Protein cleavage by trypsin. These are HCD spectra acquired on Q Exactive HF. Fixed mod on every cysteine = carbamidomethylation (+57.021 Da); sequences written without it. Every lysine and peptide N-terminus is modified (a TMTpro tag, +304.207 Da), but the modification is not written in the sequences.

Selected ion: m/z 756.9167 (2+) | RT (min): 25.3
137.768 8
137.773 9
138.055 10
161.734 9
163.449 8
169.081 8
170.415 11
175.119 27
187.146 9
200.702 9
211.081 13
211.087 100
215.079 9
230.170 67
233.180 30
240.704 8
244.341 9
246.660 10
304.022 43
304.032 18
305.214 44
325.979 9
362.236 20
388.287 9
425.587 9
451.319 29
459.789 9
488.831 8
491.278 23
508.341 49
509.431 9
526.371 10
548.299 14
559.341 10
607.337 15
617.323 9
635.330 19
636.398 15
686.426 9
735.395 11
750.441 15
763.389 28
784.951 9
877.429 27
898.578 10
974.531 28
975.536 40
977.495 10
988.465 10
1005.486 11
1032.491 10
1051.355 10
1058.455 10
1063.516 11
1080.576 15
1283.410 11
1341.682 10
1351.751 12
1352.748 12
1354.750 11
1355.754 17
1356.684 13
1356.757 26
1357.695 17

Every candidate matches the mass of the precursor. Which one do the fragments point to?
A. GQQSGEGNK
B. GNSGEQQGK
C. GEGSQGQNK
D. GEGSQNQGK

The peptide is GEGSQNQGK (D).

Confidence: 99%
Fragment assignments: 305.214 is tag ion, 362.236 is b1, 451.319 is y1, 491.278 is b2, 508.341 is y2, 548.299 is b3, 607.337 is a4, 617.323 is b4-H2O, 635.330 is b4, 636.398 is y3, 735.395 is a5, 750.441 is y4, 763.389 is b5, 877.429 is b6, 977.495 is a7, 988.465 is b7-NH3, 1005.486 is b7